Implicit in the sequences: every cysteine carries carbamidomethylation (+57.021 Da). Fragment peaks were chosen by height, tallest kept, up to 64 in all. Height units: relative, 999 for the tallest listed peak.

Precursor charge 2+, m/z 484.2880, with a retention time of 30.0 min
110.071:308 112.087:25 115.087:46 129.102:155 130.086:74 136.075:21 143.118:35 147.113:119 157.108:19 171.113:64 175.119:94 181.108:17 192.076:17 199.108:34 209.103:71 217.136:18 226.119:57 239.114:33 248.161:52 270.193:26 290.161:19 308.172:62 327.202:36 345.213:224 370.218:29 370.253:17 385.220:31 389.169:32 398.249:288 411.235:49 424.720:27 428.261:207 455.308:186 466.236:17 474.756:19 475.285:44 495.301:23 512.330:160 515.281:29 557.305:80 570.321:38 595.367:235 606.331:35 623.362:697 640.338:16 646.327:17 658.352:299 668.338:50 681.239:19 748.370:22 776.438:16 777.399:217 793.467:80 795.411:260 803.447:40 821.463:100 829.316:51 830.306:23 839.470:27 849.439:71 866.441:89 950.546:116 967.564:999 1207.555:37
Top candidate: RLQPQPTK, firm
Modified residues: none
Molecular formula: C42H74N14O12
Calculated mass: 966.5611 Da
Error: +0.4 ppm
Explained intensity: 52%
Bonds covered: 6 of 7
Precursor neutral mass: 966.561 Da
Specificity: one end was not made by the enzyme
Stretches of unproven order: R1-L2
Marked peaks:
112.087 immonium R-NH3
129.102 y1-H2O
130.086 y1-NH3
147.113 y1
248.161 y2
270.193 b2
327.202 y3-H2O
345.213 y3
370.253 a3
398.249 b3
411.235 b7++
475.285 precursor-H2O++
495.301 b4
570.321 y5
595.367 a5
606.331 b5-NH3
623.362 b5
793.467 a7
803.447 b7-H2O
821.463 b7
967.564 precursor

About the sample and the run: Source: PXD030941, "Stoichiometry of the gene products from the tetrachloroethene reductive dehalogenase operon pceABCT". The sample was digested using trypsin. Acquisition was done on Orbitrap Exploris 480.